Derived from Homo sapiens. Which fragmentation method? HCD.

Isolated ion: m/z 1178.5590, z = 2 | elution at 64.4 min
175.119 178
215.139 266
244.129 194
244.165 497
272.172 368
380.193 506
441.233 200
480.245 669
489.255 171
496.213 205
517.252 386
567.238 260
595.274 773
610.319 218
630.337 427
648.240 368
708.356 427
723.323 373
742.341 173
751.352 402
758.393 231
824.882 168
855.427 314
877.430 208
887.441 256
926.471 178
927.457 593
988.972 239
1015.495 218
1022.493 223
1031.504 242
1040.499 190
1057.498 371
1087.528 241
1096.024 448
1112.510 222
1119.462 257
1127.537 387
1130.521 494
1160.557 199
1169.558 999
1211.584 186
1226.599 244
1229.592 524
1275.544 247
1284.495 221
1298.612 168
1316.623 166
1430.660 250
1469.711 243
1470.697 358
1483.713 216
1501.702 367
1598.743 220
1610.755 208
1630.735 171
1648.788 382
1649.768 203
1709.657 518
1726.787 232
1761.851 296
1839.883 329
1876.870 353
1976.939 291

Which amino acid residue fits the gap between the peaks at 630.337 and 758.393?
Spacing 128.056 -> glutamine (Q), residue mass 128.059.

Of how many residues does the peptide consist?
Its length is 20 residues.

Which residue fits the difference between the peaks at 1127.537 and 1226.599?
The residue matching the gap of 99.062 is valine (V), residue mass 99.068.

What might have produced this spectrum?
* ELHHLQEQN(+0.98)VSNAFLDKGEF (98%)

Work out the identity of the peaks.
215.14 = a2, 244.13 = int DK, 380.19 = b3, 480.25 = y4, 489.26 = a4, 517.25 = b4, 595.27 = y5, 630.34 = b5, 708.36 = y6, 742.34 = b13-18(2+), 751.35 = b13(2+), 758.39 = b6, 824.88 = b14(2+), 855.43 = y7, 887.44 = b7, 926.47 = y8, 988.97 = y17(2+), 1015.50 = b8, 1022.49 = y9-18, 1031.50 = b18(2+), 1040.50 = y9, 1057.50 = y18(2+), 1087.53 = b19-17(2+), 1096.02 = b19(2+), 1112.51 = b9-18, 1127.54 = y10, 1130.52 = b9, 1169.56 = prec-18(2+), 1211.58 = b10-18, 1226.60 = y11, 1229.59 = b10, 1298.61 = b11-18, 1316.62 = b11, 1430.66 = b12, 1469.71 = y13, 1483.71 = b13-18, 1501.70 = b13, 1598.74 = y14, 1630.74 = b14-18, 1648.79 = b14, 1726.79 = y15, 1761.85 = b15, 1839.88 = y16, 1876.87 = b16, 1976.94 = y17